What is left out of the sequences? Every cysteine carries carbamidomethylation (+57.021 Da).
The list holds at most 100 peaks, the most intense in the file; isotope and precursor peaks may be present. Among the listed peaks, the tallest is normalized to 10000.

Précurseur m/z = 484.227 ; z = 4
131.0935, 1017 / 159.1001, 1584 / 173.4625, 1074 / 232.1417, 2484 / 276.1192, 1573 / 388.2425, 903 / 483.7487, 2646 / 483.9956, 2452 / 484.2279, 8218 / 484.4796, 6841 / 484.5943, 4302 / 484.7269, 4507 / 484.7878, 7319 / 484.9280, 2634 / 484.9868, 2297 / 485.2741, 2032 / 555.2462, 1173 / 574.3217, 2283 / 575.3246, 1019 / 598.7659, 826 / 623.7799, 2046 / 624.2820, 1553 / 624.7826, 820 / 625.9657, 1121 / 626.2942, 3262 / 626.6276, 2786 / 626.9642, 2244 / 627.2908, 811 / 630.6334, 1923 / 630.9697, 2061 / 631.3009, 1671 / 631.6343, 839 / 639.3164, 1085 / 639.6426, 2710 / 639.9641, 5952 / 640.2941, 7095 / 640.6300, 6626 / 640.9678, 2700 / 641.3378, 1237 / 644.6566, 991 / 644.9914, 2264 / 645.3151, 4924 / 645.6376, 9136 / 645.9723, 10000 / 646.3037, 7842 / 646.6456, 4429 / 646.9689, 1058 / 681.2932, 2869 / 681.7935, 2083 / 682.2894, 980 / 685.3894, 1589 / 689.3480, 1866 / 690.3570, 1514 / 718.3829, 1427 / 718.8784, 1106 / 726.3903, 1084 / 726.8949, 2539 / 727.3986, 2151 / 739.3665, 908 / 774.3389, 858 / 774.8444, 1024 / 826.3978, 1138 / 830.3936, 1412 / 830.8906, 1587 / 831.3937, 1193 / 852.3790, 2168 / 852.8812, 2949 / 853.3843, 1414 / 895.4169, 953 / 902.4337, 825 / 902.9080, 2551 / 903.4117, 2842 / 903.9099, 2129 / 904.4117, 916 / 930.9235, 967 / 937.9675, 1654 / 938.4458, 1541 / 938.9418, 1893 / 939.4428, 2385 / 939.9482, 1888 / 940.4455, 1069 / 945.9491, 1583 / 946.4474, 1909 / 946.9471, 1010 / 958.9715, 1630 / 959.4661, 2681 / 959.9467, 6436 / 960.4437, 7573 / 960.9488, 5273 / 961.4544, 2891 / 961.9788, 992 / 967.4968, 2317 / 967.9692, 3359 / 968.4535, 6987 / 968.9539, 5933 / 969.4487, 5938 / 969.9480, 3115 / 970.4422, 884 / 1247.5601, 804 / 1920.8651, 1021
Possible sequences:
1) EENIVHSYPCDWRTK [99%]
Modified residues: only the fixed ones
Elemental formula: C84H124N24O27S
Share of listed intensity explained: 26%
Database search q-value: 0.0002
Source protein: Isoleucine--tRNA ligase, mitochondrial (Iars2, Q8BIJ6)
Residues whose order the peaks leave open: N3-H6, Y8-C10
Interpreted peaks:
  484.2279 precursor^4+
  484.4796 precursor^4+ M+1
  484.7269 precursor^4+ M+2
  852.8812 c13^2+ M+1
  681.2932 c11^2+
  903.4117 c14^2+ M+1
  902.9080 c14^2+
  232.1417 z2
  574.3217 z4
  852.3790 c13^2+
  903.9099 c14^2+ M+2
  681.7935 c11^2+ M+1
  623.7799 c10^2+
  689.3480 z5
  830.8906 z13^2+ M+1
  276.1192 c2
  624.2820 c10^2+ M+1
  690.3570 z5+H
  853.3843 c13^2+ M+2
  830.3936 z13^2+
  831.3937 z13^2+ M+2
  555.2462 z8^2+
  826.3978 c7
  774.8444 c12^2+ M+1
  575.3246 z4+H
  131.0935 z1
  682.2894 c11^2+ M+2
  904.4117 c14^2+ M+3
  739.3665 c6
  388.2425 z3
  774.3389 c12^2+
  598.7659 z9^2+
  624.7826 c10^2+ M+2

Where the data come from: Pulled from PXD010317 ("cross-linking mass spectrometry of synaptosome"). The sample analysed here came from Mus musculus. Cross-linking mass spectrometry with the MS-cleavable cross-linker DSSO was used to map protein-protein interactions and complex architecture in synaptosome and microsome fractions from mouse hippocampus and cerebellum. Each preparation was fractionated by strong cation exchange and the later, higher-charged fractions were analysed by LC-MS. Conditions of this sample: run type: fraction series; strain: C57BL/6; material: hippocampus; extract: synaptosome fraction; treatment: DSSO cross-linking; fraction: SCX fraction 19. Proteolytic enzyme: trypsin. For these measurements the instrument was LTQ Orbitrap Elite and fragmentation was done by ETD.